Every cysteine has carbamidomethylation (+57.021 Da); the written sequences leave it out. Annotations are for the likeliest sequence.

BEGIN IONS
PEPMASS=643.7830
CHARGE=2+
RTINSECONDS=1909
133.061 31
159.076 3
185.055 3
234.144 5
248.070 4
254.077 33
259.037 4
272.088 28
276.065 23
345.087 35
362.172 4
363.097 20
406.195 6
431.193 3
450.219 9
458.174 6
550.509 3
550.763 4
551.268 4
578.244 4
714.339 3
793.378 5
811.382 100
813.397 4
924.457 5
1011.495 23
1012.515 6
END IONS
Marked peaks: 234.144 y2+, 450.219 y4+, 551.268 y5+, 714.339 y6+, 811.382 y7+, 406.195 y7++, 924.457 y8+, 1011.495 y9+, 276.065 b2+, 363.097 b3+, 793.378 y7-H2O+, 345.087 b3-H2O+, 458.174 b4-H2O+, 248.070 a2+, 362.172 PYT internal, 578.244 PYTSE internal
Matches:
- DCSLPYTSESK (near certain, 99%)
Molecular formula: C53H83N13O22S
Monoisotopic mass: 1285.5496 Da
Error: +1.4 ppm
Cleavages seen: 7 of 10
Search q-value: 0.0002
Order taken from the database: D1-C2, S8-E9, S10-K11

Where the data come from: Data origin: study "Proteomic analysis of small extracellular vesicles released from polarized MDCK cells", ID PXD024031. The sample was obtained from Canis lupus familiaris. Recorded for this sample: strain: MDCK; material: small extracellular vesicles (100,000 g pellet) from conditioned medium; medium: culture medium without fetal bovine serum. Peptides were produced with trypsin as the protease. The instrument used was Q Exactive.